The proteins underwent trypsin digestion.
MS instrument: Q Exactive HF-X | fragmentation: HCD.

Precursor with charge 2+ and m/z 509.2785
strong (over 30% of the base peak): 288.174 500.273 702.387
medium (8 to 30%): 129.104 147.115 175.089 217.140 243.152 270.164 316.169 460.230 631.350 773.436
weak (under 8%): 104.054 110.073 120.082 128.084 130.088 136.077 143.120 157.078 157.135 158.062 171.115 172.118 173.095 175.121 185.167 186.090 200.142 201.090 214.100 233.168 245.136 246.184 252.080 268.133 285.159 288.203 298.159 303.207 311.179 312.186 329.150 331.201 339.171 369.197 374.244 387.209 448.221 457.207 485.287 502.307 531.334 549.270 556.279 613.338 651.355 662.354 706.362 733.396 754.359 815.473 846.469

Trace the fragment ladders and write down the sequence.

The 2+ precursor at m/z 509.2785 corresponds to a neutral mass of 1016.542 Da.

y series (read from the C-terminus; start 19.018, water plus a proton):
y1 147.115: +128.097 = K
y2 246.184: +99.069 = V
y3 303.207: +57.023 = G
y4 374.244: +71.037 = A
y5 502.307: +128.063 = Q
y6 631.350: +129.043 = E
y7 702.387: +71.037 = A
y8 815.473: +113.086 = L/I
From the last y ion up to MH+: 202.08 = a gap that fits A + M, or C + V, or D + S, or T + T (order open)

The b ions, taken from the N-terminus, build up from a proton (1.007):
b ion 316.169: +315.162 = an open gap
b ion 387.209: +71.040 = A

Sequence with mass gaps: {202.08}LAEQAGVK. Mass does not tell L from I, so L stands for either.

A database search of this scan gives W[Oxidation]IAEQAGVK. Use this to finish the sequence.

W[Oxidation] accounts for the 202.08 gap (calc. 202.074).
Whole peptide: calculated 1016.529 Da, measured 1016.542.

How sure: fairly confident
Explained peaks: y(1) at 147.115; y(2) at 246.184; y(3) at 303.207; y(4) at 374.244; y(5) at 502.307; y(6) at 631.350; y(7) at 702.387; y(8) at 815.473; b(2) at 316.169; b(3) at 387.209; y(1)-H2O at 129.104; y(1)-NH3 at 130.088; y(6)-H2O at 613.338; b(2)-H2O at 298.159; b(3)-H2O at 369.197; b(7)-H2O at 754.359; a(1) at 175.089; a(2) at 288.174; parent-H2O^2+ at 500.273; AE-CO internal at 173.095; AE internal at 201.090; AEQ internal at 329.150